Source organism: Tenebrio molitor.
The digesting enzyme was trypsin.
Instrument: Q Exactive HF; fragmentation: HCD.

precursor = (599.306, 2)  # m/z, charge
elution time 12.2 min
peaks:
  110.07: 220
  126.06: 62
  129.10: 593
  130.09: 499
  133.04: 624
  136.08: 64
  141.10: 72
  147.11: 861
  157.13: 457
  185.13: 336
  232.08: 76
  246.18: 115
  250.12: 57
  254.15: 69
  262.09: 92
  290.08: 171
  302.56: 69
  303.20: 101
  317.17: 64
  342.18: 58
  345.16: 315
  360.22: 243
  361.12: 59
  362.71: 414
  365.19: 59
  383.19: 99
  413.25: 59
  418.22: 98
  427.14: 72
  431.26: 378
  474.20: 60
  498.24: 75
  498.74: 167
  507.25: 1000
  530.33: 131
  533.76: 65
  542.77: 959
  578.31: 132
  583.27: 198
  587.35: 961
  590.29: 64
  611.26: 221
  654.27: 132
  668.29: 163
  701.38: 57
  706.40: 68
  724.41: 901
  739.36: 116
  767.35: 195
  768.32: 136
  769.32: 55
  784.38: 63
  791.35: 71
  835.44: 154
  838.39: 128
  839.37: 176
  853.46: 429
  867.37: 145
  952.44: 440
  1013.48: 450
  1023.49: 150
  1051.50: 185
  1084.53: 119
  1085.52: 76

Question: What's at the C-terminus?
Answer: Lysine, K.

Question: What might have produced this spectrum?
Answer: LAC(cam)EHGVAGGVK, probability 99%

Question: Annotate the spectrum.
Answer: immonium H 110.07 | y(1)-H2O 129.10 | y(1)-NH3 130.09 | immonium C(cam) 133.04 | y(1) 147.11 | a(2) 157.13 | b(2) 185.13 | int(AC(cam)) 232.08 | y(2) 246.18 | int(C(cam)E-CO) 262.09 | int(C(cam)E) 290.08 | y(3) 303.20 | a(3) 317.17 | b(3) 345.16 | y(4) 360.22 | int(AC(cam)E) 361.12 | y(8)^2 362.71 | int(HGVA) 365.19 | y(9)-H2O^2 418.22 | int(C(cam)EH) 427.14 | y(5) 431.26 | b(4) 474.20 | y(10)-H2O^2 498.24 | y(10)-NH3^2 498.74 | y(10)^2 507.25 | y(6) 530.33 | y(11)-H2O^2 533.76 | y(11)^2 542.77 | a(5) 583.27 | y(7) 587.35 | b(5) 611.26 | b(6) 668.29 | y(8) 724.41 | a(7) 739.36 | b(7) 767.35 | y(9)-H2O 835.44 | b(8) 838.39 | y(9) 853.46 | b(10) 952.44 | y(10) 1013.48 | b(11) 1051.50 | y(11) 1084.53